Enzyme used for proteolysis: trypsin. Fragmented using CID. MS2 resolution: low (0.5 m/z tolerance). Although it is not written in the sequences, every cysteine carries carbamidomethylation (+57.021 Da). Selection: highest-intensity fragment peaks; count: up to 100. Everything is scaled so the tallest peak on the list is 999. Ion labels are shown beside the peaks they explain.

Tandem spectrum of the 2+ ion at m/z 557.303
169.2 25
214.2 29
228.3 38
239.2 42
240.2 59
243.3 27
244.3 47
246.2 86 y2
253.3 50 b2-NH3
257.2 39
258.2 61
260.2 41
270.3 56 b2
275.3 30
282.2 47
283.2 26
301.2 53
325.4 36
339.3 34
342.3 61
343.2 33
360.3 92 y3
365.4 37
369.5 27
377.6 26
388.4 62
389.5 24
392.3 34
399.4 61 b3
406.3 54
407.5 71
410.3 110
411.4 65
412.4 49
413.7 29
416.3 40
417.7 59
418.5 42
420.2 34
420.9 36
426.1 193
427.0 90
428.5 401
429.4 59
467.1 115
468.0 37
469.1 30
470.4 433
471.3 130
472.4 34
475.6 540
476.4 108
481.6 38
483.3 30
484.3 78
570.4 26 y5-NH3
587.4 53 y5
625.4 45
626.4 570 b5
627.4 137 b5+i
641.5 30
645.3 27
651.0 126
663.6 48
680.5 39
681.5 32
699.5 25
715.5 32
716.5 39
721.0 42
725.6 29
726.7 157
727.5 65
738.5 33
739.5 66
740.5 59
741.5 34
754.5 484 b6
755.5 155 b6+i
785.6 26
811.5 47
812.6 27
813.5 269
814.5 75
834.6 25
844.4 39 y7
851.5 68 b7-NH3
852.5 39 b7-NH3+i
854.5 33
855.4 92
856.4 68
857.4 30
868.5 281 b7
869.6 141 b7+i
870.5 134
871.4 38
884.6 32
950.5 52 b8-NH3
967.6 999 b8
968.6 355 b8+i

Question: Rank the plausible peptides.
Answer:
- LREQVQNVQ | 99%

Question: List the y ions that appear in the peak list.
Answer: y2, y3, y5 and y7.